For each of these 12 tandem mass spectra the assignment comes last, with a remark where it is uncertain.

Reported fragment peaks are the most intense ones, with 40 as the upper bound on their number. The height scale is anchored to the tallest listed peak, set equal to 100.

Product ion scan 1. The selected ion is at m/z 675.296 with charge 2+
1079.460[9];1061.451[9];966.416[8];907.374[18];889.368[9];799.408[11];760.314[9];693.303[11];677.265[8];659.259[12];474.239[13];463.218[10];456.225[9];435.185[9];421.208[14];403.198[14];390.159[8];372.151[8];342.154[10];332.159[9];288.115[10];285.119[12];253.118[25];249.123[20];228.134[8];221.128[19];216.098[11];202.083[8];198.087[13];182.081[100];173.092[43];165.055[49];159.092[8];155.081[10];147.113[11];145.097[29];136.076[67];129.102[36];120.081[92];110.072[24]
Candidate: ATFTADTSSNTAY
Assignment confidence: high
Calculated mass: 1348.5783 Da | Neutral mass: 1348.577 Da
Peaks accounted for: 182.08 (y1); 253.12 (y2); 173.09 (b2); 421.21 (b4); 155.08 (b2-H2O); 403.20 (b4-H2O); 474.24 (b5-H2O); 1079.46 (b11-H2O); 145.10 (a2); 198.09 (internal NT-H2O); 202.08 (internal SN); 216.10 (internal NT); 221.13 (internal TF-CO); 249.12 (internal TF); 390.16 (internal TSSN); 435.19 (internal FTAD); 120.08 (immonium F); 136.08 (immonium Y)

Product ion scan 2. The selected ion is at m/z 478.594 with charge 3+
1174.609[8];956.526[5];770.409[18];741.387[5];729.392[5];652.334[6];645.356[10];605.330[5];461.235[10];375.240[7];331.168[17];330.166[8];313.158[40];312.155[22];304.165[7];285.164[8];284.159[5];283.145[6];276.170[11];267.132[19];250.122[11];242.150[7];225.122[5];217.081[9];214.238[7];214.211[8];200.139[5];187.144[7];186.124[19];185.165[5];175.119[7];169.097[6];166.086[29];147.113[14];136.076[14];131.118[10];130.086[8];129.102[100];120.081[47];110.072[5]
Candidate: LQQLTKEETICK
Assignment confidence: moderate
Neutral mass: 1432.760 Da
Peaks accounted for: 147.11 (y1); 250.12 (y2); 242.15 (b2); 129.10 (y1-H2O); 130.09 (y1-NH3); 1174.61 (y10-H2O); 652.33 (y11-NH3++); 225.12 (b2-NH3)

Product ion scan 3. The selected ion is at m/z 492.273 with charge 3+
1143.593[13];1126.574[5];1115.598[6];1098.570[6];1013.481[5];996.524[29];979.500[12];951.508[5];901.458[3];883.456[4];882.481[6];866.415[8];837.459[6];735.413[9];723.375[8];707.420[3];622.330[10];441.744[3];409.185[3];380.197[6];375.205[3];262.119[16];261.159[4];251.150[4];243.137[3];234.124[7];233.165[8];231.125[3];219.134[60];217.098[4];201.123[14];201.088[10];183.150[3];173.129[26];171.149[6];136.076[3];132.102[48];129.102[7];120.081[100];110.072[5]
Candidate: NKHLEIFNFLSL
Assignment confidence: very high
Calculated mass: 1473.7980 Da | Neutral mass: 1473.797 Da
Peaks accounted for: 132.10 (y1); 219.13 (y2); 622.33 (b5); 735.41 (b6); 882.48 (b7); 441.74 (b7++); 996.52 (b8); 1143.59 (b9); 201.12 (y2-H2O); 723.38 (y6-NH3); 979.50 (b8-NH3); 1126.57 (b9-NH3); 707.42 (a6); 1115.60 (a9); 233.17 (internal IF-CO); 234.12 (internal FN-CO); 251.15 (internal HL); 261.16 (internal IF); 262.12 (internal FN); 375.21 (internal IFN); 409.19 (internal FNF); 110.07 (immonium H); 120.08 (immonium F)

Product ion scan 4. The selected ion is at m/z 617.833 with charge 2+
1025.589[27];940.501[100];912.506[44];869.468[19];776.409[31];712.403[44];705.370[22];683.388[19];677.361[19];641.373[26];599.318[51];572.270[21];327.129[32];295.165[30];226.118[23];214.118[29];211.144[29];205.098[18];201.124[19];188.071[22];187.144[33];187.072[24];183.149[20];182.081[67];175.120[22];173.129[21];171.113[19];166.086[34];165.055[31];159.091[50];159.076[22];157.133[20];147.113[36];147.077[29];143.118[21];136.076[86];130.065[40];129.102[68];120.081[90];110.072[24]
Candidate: LTSRPQWALY
Assignment confidence: moderate
Neutral mass: 1233.651 Da
Peaks accounted for: 182.08 (y1); 295.17 (y2); 683.39 (b6); 869.47 (b7); 940.50 (b8); 187.14 (a2); 912.51 (a8); 136.08 (immonium Y); 159.09 (immonium W)

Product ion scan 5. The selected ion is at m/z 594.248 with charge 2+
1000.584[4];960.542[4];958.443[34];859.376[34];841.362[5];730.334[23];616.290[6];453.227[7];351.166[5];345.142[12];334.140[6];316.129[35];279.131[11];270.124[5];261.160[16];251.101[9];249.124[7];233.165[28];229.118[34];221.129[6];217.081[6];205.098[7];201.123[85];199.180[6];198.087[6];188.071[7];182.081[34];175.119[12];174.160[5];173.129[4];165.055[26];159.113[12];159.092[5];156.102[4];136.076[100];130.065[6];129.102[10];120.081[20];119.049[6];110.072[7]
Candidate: ASGYTFTDYY
Assignment confidence: low
Neutral mass: 1186.481 Da
Peaks accounted for: 182.08 (y1); 345.14 (y2); 198.09 (b3-H2O); 120.08 (immonium F); 136.08 (immonium Y)

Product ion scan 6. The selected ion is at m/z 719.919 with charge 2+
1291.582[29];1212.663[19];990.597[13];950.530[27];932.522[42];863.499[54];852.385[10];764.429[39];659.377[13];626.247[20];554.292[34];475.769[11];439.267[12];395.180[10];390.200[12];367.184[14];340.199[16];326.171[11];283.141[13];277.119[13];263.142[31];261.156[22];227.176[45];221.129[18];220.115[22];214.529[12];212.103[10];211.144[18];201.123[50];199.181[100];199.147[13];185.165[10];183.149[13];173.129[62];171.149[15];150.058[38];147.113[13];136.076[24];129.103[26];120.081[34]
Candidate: ILPNKVDPLVSLM
Assignment confidence: very high
Calculated mass: 1437.8265 Da | Neutral mass: 1437.823 Da
Peaks accounted for: 150.06 (y1); 263.14 (y2); 659.38 (y6); 1212.66 (y11); 227.18 (b2); 990.60 (b9); 199.18 (a2); 326.17 (internal DPL); 340.20 (internal PNK); 439.27 (internal PNKV); 554.29 (internal PNKVD)

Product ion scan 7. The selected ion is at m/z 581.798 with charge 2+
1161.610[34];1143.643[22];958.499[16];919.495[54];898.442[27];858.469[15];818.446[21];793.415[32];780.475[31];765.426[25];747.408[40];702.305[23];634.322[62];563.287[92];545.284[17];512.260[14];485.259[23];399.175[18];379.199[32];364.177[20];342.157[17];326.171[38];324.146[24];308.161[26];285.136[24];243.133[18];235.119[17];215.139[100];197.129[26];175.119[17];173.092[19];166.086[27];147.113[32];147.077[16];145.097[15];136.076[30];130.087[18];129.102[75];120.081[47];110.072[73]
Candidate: GFHGIKEEVF
Assignment confidence: very high
Calculated mass: 1161.5819 Da | Neutral mass: 1161.581 Da
Peaks accounted for: 166.09 (y1); 326.17 (y5++); 958.50 (y8); 342.16 (b3); 399.18 (b4); 512.26 (b5); 898.44 (b8); 324.15 (b3-H2O); 110.07 (immonium H); 120.08 (immonium F)

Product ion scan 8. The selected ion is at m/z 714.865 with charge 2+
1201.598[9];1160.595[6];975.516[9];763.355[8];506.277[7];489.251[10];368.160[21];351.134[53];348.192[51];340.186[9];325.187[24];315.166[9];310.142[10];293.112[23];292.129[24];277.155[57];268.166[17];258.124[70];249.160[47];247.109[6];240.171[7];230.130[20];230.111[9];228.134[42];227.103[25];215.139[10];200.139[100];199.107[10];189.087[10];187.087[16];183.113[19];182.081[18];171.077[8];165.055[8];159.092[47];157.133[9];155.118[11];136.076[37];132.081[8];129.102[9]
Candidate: unassigned
Neutral mass: 1427.715 Da

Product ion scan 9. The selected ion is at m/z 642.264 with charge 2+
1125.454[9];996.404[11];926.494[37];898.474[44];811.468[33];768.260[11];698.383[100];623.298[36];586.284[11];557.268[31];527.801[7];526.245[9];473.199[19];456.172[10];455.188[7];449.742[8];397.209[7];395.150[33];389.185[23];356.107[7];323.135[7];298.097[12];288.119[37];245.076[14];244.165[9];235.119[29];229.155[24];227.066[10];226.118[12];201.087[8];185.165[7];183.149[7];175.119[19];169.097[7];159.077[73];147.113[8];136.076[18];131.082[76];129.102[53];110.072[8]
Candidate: SAEDEEPHC[+57.0215]PL
Assignment confidence: very high
Calculated mass: 1282.5136 Da | Neutral mass: 1282.513 Da
Peaks accounted for: 229.16 (y2); 389.19 (y3); 526.25 (y4); 623.30 (y5); 996.40 (y8); 1125.45 (y9); 159.08 (b2); 288.12 (b3); 131.08 (a2); 395.15 (internal PHC[+57.0215]); 110.07 (immonium H)

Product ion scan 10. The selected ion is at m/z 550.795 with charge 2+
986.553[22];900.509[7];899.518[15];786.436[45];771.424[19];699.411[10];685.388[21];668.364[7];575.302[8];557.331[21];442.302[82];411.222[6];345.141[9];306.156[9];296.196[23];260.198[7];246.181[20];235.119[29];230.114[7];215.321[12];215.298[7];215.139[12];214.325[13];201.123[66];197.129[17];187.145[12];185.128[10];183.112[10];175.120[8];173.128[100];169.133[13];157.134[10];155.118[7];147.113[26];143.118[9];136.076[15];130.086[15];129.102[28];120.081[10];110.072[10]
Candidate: SLEPVADELK
Assignment confidence: very high
Calculated mass: 1099.5761 Da | Neutral mass: 1099.575 Da
Peaks accounted for: 147.11 (y1); 260.20 (y2); 575.30 (y5); 771.42 (y7); 201.12 (b2); 129.10 (y1-H2O); 130.09 (y1-NH3); 183.11 (b2-H2O); 173.13 (a2)

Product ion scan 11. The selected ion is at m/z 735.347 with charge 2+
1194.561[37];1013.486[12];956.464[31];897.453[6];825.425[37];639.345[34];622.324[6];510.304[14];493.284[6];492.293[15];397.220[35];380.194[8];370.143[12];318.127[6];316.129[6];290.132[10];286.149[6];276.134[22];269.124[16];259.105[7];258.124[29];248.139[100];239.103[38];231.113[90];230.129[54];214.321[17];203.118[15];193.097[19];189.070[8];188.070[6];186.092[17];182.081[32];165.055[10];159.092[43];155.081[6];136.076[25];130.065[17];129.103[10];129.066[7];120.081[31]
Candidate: QFPGNKLEWMGY
Assignment confidence: moderate
Neutral mass: 1468.679 Da
Peaks accounted for: 182.08 (y1); 239.10 (y2); 370.14 (y3); 1194.56 (y10); 276.13 (b2); 258.12 (b2-H2O); 259.11 (b2-NH3); 897.45 (b8-NH3); 248.14 (a2); 155.08 (internal PG); 189.07 (internal MG); 269.12 (internal PGN); 290.13 (internal WM-CO); 316.13 (internal EW); 318.13 (internal WM); 397.22 (internal PGNK); 510.30 (internal PGNKL); 639.35 (internal PGNKLE); 120.08 (immonium F); 136.08 (immonium Y); 159.09 (immonium W)

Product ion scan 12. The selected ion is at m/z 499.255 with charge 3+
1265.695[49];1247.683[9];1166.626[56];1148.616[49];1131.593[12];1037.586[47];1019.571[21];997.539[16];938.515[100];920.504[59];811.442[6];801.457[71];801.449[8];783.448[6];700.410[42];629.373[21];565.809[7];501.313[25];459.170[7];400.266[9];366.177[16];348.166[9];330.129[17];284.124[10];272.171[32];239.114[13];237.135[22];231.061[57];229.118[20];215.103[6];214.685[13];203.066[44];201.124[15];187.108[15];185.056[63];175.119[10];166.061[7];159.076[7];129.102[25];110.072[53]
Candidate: DDVEVHTAQTKPR
Assignment confidence: very high
Calculated mass: 1494.7427 Da | Neutral mass: 1494.743 Da
Peaks accounted for: 175.12 (y1); 272.17 (y2); 400.27 (y3); 501.31 (y4); 629.37 (y5); 700.41 (y6); 801.46 (y7); 938.52 (y8); 1037.59 (y9); 1166.63 (y10); 1265.70 (y11); 231.06 (b2); 330.13 (b3); 459.17 (b4); 783.45 (y7-H2O); 920.50 (y8-H2O); 1019.57 (y9-H2O); 1148.62 (y10-H2O); 1247.68 (y11-H2O); 203.07 (a2); 187.11 (internal DV-CO); 201.12 (internal VE-CO); 215.10 (internal DV); 229.12 (internal VE); 237.14 (internal VH); 239.11 (internal HT); 348.17 (internal EVH-H2O); 366.18 (internal EVH); 110.07 (immonium H)

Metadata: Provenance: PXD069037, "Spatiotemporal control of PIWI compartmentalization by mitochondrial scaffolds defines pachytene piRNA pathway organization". The specimen is from Mus musculus. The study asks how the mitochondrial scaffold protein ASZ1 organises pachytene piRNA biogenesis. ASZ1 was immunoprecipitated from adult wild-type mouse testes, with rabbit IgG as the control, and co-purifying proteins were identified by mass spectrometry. The protease used was trypsin. Acquisition was done on Q Exactive. Where isotope peaks gave a fragment's charge, it was converted to its singly charged m/z.